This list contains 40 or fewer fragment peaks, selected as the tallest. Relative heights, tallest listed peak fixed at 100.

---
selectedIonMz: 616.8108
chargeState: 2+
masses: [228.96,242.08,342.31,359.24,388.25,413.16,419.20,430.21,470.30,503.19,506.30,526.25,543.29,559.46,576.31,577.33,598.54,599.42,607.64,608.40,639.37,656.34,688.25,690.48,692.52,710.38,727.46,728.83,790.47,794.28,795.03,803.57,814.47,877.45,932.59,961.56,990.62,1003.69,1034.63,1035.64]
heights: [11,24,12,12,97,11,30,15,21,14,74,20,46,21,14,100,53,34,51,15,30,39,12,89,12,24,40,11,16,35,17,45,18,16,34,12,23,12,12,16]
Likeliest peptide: DNAELIASFSR(+10.01) - very strong
Organism: Staphylococcus aureus | Residues whose order the peaks leave open: S10-R11
Ion assignments:
* 419.20 = y(3) +FSR(+10.01)
* 506.30 = y(4) +S
* 577.33 = y(5) +A
* 690.48 = y(6) +I
* 803.57 = y(7) +L
* 932.59 = y(8) +E
* 1003.69 = y(9) +A
* 559.46 = y(10)(2+) +N
* 430.21 = b(4)
* 543.29 = b(5) +L
* 656.34 = b(6) +I
* 727.46 = b(7) +A
* 814.47 = b(8) +S
* 961.56 = b(9) +F
* 413.16 = b(4)-NH3
* 526.25 = b(5)-NH3
* 639.37 = b(6)-NH3
* 710.38 = b(7)-NH3
* 607.64 = parent-H2O(2+)

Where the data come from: The specimen is from Staphylococcus aureus subsp. aureus str. Newman. Conditions of this sample: strain: Newman; material: cells; medium: chemically defined medium without methionine; treatment: methionine addition after methionine deprivation; dose: 10 mM methionine. Proteolysis: trypsin. Expect fragment mass errors of up to 0.5 m/z.